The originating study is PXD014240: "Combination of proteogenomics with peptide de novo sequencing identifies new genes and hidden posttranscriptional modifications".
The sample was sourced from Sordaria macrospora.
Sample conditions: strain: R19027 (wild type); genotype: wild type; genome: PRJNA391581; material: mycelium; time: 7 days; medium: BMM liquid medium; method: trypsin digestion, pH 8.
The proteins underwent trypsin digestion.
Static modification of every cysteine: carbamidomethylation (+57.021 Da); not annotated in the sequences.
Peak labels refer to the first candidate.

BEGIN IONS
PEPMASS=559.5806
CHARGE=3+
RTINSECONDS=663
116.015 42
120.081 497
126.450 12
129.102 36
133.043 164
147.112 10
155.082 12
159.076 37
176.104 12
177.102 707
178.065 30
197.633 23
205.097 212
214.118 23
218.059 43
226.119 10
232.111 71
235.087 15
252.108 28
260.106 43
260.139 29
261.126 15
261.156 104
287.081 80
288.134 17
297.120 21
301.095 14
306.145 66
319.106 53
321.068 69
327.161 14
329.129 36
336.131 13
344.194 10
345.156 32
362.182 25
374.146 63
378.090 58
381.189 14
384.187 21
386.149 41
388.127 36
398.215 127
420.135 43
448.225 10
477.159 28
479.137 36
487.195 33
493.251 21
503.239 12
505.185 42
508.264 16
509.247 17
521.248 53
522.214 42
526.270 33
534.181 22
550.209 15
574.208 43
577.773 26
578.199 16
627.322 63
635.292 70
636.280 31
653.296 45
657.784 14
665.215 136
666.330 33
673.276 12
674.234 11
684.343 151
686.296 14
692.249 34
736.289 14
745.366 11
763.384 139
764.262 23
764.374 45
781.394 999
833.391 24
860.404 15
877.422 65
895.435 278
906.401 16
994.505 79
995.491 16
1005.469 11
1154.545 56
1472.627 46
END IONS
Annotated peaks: 147.112: y1 | 261.156: y2 | 398.215: y3 | 526.270: y4 | 627.322: y5 | 684.343: y6 | 781.394: y7 | 895.435: y8 | 448.225: y8(2+) | 994.505: y9 | 1154.545: y10 | 577.773: y10(2+) | 657.784: y11(2+) | 686.296: y12(2+) | 1472.627: y13 | 205.097: b2 | 306.145: b3 | 129.102: y1-H2O | 381.189: y3-NH3 | 508.264: y4-H2O | 509.247: y4-NH3 | 666.330: y6-H2O | 763.384: y7-H2O | 764.374: y7-NH3 | 877.422: y8-H2O | 288.134: b3-H2O | 345.156: b4-H2O | 505.185: b5-H2O | 665.215: b6-H2O | 177.102: a2 | 155.082: internal-PG | 159.076: internal-TG | 214.118: internal-VN | 218.059: internal-GC | 232.111: internal-CV-CO | 252.108: internal-HN | 260.106: internal-CV | 301.095: internal-TGC-H2O | 319.106: internal-TGC | 321.068: internal-CC | 374.146: internal-CVN | 378.090: internal-GCC | 384.187: internal-PGTQ | 420.135: internal-CCV | 477.159: internal-GCCV | 479.137: internal-TGCC | 521.248: internal-PGTQH | 534.181: internal-CCVN | 635.292: internal-PGTQHN | 120.081: Imm-F | 133.043: Imm-C(cam)
Suggested sequence: GFTGCCVNPGTQHNK (very strong)
Modified residues: only the fixed ones
Elemental formula: C68H105N23O23S2
Precursor mass error: +0.3 ppm
Bonds covered: 13 of 14
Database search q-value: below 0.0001
Observed mass: 1675.720 Da
Cleavage: one end was not made by the enzyme
Order not shown by the fragments: G1-F2